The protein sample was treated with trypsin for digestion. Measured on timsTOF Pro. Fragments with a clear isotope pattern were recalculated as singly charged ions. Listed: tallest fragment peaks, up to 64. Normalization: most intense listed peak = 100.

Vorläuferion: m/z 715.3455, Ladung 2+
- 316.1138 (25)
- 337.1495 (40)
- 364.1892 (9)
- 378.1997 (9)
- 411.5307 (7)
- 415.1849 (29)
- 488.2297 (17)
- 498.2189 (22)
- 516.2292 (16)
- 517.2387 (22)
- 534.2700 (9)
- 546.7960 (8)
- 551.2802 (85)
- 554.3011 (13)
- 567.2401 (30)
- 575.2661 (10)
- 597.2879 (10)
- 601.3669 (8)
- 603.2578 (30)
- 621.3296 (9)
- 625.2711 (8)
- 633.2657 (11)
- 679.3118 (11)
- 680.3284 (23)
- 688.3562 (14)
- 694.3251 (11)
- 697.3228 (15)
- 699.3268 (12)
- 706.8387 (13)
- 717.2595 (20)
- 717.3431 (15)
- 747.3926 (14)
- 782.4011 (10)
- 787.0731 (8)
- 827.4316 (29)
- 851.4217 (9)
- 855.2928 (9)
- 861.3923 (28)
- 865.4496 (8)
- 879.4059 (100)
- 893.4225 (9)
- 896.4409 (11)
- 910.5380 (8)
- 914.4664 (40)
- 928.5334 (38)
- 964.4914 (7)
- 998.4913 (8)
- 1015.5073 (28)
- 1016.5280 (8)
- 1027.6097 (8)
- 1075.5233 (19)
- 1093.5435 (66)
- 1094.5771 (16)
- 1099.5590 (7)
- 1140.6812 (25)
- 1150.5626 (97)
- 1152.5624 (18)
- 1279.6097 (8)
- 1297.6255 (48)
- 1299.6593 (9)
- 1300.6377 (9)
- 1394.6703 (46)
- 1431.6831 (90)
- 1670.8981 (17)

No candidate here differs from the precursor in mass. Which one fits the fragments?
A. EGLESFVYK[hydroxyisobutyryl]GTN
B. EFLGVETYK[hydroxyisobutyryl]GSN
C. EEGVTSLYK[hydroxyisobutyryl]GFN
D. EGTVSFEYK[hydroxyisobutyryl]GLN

Chosen: C (EEGVTSLYK[hydroxyisobutyryl]GFN).

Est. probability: 90%
Fragment ions:
ion	m/z
b8	879.4059
b10	1150.5626
y4	551.2802
b9	1093.5435
b11	1297.6255
y7	914.4664
y3	337.1495
b6	603.2578
b4	415.1849
y6	827.4316
y8	1015.5073
b8-H2O	861.3923
b3	316.1138
b5-H2O	498.2189
b9-H2O	1075.5233
b5	516.2292
y5-NH3	697.3228
precursor-NH3^2+	706.8387
y7-H2O	896.4409
a6	575.2661
internal-YK[hydroxyisobutyryl]	378.1997
internal-SLY	364.1892
y11	1300.6377
b11-H2O	1279.6097
y8-NH3	998.4913